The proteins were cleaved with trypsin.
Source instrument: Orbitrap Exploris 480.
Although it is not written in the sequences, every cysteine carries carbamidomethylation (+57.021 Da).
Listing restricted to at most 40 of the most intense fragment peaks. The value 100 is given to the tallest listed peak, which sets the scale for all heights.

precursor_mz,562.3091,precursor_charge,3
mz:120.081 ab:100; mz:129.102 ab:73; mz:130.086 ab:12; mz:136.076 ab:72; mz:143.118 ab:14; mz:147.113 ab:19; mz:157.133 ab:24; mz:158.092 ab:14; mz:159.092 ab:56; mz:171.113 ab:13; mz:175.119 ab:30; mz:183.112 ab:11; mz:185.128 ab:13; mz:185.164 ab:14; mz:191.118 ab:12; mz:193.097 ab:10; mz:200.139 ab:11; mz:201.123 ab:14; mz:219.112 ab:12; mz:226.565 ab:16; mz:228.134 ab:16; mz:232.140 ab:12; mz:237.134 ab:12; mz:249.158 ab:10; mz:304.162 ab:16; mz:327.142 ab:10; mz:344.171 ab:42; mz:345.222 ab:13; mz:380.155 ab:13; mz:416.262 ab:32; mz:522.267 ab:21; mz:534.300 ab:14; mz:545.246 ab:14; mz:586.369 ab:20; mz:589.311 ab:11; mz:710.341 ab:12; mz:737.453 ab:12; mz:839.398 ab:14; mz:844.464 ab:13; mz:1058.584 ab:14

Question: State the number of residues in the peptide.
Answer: 16 amino acid residues.

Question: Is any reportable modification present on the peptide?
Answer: No, none to report.

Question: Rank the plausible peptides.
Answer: LNYVHTLNGSGLAIGR
Probability: 99%

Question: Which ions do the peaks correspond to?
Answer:
imm Y: 136.08
y4: 416.26
y1: 175.12
y6: 586.37
b2: 228.13
y11: 1058.58
y1-NH3: 158.09
y3: 345.22
y9: 844.46
y2: 232.14
a2: 200.14

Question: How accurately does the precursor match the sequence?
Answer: Referenced to the computed m/z of 562.3092, the error is -0.1 ppm.

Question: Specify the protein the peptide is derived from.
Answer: Serine--tRNA ligase (serS, H9U9M1), residues 376 to 391.